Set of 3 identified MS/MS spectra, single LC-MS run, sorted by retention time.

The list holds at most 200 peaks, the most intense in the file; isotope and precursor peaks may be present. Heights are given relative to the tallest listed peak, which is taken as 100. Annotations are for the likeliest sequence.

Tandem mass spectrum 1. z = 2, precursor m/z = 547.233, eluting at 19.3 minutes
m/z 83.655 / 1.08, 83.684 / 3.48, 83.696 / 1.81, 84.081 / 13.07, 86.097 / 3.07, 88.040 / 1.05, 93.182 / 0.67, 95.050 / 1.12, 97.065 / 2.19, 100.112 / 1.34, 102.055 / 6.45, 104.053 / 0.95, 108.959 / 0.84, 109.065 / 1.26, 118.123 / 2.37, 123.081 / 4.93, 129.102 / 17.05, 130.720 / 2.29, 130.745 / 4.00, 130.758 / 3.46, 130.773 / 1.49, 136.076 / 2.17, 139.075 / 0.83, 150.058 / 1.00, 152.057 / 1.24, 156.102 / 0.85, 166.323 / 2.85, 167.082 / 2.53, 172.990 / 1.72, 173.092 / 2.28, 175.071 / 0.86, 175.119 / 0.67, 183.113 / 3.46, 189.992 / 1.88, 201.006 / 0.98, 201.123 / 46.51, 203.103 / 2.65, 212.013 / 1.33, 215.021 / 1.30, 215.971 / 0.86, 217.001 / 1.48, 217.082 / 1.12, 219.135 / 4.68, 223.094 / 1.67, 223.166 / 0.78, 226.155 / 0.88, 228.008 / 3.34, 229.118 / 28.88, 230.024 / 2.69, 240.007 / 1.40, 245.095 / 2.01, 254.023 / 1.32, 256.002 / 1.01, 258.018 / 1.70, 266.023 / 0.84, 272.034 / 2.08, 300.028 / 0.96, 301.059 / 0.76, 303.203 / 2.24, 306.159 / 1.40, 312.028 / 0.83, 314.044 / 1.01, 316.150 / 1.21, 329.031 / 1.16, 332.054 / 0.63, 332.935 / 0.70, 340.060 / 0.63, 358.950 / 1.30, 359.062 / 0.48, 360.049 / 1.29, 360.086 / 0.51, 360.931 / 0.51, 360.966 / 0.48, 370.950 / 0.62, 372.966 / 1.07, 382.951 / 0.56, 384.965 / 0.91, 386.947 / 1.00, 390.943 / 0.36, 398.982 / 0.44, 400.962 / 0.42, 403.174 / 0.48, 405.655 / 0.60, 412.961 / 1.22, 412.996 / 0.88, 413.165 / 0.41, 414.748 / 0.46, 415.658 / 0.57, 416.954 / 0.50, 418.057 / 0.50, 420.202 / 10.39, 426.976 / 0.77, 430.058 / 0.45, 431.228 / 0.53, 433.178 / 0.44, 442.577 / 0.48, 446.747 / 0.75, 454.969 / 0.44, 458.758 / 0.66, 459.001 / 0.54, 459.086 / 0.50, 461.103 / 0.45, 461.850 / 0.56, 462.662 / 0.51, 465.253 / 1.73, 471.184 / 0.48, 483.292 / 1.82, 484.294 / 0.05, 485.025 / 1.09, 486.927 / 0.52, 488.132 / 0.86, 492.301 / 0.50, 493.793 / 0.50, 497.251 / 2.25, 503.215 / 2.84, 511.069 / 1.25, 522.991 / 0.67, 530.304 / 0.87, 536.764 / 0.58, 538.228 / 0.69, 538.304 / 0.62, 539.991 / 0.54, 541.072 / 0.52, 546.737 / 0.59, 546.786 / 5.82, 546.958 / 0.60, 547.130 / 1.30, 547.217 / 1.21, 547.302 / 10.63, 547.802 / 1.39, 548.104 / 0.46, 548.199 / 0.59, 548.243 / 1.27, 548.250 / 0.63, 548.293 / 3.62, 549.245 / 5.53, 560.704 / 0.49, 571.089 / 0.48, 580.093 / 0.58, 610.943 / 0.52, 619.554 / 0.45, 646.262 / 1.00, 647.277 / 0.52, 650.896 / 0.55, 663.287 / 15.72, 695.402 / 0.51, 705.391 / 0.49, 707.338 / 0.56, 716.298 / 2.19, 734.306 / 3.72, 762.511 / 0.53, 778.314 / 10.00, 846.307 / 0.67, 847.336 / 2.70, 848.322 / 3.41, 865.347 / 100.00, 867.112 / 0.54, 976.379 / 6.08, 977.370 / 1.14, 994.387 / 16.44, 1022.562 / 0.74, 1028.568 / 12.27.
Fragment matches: y1 +M (150.06); y2 +R (306.16); y3 +N (420.20); y4 +E (549.25); y5 +N (663.29); y6 +D (778.31); y7 +S (865.35); y7^2 (433.18); y8 +E (994.39); b2 +VE (229.12); b3 +S (316.15); y3-NH3 (403.17); y5-NH3 (646.26); y7-H2O (847.34); y7-NH3 (848.32); y8-H2O (976.38); y8-NH3 (977.37); b4-H2O (413.17); a2 (201.12); precursor-H2O^2 (538.23); ES internal (217.08); imm(D) (88.04); imm(E) (102.06); imm(M) (104.05)
Sequence: VESDNENRM
P(correct): 99%
Modifications: none
Formula: C41H68N14O19S
Calculated monoisotopic mass: 1092.4506 Da
Cleavages seen: 8 of 8
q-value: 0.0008

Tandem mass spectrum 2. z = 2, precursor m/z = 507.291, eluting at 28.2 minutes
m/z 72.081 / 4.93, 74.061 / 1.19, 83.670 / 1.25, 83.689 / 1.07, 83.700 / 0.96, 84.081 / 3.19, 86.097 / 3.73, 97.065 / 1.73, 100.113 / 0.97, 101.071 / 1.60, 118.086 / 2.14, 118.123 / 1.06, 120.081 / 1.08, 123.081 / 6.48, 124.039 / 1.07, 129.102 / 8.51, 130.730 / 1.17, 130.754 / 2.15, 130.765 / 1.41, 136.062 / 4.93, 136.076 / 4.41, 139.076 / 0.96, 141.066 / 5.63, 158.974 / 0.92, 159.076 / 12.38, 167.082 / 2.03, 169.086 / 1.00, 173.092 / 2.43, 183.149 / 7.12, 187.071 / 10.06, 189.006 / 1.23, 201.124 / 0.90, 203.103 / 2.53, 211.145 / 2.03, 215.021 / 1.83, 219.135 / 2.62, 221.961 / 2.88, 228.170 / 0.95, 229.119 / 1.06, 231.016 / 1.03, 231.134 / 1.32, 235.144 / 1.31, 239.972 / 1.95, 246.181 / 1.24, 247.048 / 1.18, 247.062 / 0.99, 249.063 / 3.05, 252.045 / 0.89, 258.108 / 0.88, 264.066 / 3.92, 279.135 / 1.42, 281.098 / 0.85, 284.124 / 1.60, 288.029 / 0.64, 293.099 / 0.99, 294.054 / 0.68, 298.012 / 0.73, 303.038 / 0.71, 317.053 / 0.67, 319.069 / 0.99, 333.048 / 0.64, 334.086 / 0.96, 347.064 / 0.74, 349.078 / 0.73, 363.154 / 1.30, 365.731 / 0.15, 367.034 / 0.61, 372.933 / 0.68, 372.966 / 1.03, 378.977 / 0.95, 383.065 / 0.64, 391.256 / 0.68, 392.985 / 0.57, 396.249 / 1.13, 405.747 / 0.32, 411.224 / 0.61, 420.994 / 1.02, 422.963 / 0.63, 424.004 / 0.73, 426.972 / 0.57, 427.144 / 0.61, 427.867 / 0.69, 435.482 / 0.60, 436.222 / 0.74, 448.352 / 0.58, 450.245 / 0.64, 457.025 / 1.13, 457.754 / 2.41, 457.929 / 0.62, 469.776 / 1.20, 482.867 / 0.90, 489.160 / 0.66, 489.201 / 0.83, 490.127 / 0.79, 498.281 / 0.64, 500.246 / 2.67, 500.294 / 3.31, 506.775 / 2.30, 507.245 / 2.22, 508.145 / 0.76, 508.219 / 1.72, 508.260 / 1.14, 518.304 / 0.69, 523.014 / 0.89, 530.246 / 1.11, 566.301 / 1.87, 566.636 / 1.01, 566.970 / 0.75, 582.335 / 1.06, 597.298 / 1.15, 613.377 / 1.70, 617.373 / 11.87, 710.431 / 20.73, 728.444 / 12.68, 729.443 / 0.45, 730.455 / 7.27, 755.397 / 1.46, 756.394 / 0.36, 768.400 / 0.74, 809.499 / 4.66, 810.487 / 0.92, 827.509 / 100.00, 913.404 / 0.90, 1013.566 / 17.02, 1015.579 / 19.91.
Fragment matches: y1 +V (118.09); y2 +K (246.18); y6 (617.37); y7 +I (730.46); y7^2 (365.73); y8 +P (827.51); b2 +GE (187.07); b3 +P (284.12); b8 (768.40); y2-H2O (228.17); y8-H2O (809.50); y8-NH3 (810.49); y8-NH3^2 (405.75); y9-H2O^2 (469.78); b5-H2O (436.22); a2 (159.08); precursor-H2O^2 (498.28); PI-CO internal (183.15); PI internal (211.15); PIGRGT internal (582.34); imm(V) (72.08); imm(T) (74.06); imm(K-NH3) (84.08); imm(L/I) (86.10)
Sequence: GEPIGRGTKV
P(correct): 99%
Modifications: none
Formula: C43H76N14O14
Calculated monoisotopic mass: 1012.5665 Da
Cleavages seen: 5 of 9
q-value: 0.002

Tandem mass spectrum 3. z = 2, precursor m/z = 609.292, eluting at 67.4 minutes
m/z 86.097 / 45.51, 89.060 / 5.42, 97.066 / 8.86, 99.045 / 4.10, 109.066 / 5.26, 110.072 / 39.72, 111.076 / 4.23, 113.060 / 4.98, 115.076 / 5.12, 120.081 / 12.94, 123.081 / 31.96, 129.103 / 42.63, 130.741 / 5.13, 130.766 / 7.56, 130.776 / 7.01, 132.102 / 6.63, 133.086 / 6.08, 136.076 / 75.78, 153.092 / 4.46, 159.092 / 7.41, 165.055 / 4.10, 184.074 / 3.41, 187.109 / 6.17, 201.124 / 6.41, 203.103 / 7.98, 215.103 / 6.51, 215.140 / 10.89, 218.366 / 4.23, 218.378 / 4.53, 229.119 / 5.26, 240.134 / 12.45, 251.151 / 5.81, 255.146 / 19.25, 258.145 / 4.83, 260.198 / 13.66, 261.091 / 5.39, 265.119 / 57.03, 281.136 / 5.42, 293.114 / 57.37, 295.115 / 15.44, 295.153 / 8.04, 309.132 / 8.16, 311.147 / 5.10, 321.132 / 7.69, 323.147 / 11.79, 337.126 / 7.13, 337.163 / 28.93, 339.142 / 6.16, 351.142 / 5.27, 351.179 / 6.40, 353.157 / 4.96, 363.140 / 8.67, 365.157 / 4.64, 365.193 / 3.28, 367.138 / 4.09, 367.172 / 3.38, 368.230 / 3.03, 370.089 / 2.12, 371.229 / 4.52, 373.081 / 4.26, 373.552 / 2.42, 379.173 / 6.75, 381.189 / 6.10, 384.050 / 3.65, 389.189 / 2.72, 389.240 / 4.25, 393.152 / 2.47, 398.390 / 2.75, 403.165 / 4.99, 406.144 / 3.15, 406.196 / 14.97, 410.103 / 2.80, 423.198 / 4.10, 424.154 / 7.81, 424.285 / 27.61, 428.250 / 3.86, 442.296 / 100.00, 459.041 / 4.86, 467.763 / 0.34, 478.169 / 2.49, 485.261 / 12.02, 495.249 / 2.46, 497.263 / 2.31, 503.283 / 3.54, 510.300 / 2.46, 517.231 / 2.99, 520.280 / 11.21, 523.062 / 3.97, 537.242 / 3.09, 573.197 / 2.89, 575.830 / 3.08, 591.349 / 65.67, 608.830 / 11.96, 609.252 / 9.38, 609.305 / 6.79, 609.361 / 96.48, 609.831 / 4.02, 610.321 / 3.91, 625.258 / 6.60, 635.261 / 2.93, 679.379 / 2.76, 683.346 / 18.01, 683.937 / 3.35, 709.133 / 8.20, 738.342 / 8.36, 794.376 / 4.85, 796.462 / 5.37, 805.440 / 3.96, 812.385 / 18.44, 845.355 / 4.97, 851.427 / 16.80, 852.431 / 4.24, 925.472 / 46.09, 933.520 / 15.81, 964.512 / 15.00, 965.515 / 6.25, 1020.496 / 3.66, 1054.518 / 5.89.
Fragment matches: y1 +I (132.10); y2 +K (260.20); y3 +E (389.24); y4 +M (520.28); y5 +Y (683.35); y6 +E (812.39); y7 +I (925.47); y8 +E (1054.52); b2 +YE (293.11); b3 +I (406.20); y3-H2O (371.23); y6-H2O (794.38); b4-H2O (517.23); a2 (265.12); MEK internal (389.19); EYM-H2O internal (406.14); EYM internal (424.15); IEYM internal (537.24); imm(L/I) (86.10); imm(Y) (136.08)
Sequence: YEIEYMEKI
P(correct): 99%
Modifications: none
Formula: C56H84N10O18S
Calculated monoisotopic mass: 1216.5686 Da
Cleavages seen: 8 of 8
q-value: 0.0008

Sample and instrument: Material from Homo sapiens was analysed. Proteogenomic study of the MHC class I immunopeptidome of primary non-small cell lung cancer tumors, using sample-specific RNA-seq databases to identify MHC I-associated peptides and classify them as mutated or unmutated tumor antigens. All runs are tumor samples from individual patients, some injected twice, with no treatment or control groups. Sample conditions: material: lung tumor tissue; clinical group: non-small cell lung carcinoma; extract: MHC class I immunoprecipitation (W6/32), eluted peptides. Enzyme: none (no digestion step). These spectra were measured on orbitrap.